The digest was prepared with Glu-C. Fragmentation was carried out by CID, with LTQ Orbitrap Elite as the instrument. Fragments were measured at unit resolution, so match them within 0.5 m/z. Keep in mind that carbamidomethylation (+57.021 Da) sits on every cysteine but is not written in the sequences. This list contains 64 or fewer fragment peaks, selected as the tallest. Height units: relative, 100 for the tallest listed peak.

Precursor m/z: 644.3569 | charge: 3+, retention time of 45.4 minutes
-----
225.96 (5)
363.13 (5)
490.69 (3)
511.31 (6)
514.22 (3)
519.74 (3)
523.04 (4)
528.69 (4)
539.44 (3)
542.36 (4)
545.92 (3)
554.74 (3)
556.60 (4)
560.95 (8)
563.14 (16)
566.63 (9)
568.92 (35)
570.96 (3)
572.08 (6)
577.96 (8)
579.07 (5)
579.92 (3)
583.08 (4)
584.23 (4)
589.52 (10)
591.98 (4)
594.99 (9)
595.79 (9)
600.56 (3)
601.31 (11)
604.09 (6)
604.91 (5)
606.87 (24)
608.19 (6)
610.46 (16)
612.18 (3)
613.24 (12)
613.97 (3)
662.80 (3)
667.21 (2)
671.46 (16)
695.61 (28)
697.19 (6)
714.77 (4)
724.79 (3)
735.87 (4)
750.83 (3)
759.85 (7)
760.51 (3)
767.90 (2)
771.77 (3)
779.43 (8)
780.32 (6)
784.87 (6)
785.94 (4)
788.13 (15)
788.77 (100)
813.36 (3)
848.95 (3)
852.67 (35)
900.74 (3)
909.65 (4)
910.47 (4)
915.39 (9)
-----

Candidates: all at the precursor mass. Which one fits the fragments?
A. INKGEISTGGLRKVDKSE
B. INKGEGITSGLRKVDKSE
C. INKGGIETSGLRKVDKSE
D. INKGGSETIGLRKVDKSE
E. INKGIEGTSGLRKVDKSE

B, INKGEGITSGLRKVDKSE. A count of matched b and y ions gives 12 for A, 14 for B, 12 for C, 9 for D and 11 for E.

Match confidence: 99%
Annotation:
  363.13 y3
  610.46 y11 2+
  695.61 y13 2+
  788.77 y15 2+
  852.67 y16 2+
  568.92 y16 3+
  909.65 y17 2+
  606.87 y17 3+
  542.36 b5
  813.36 b8
  566.63 b16 3+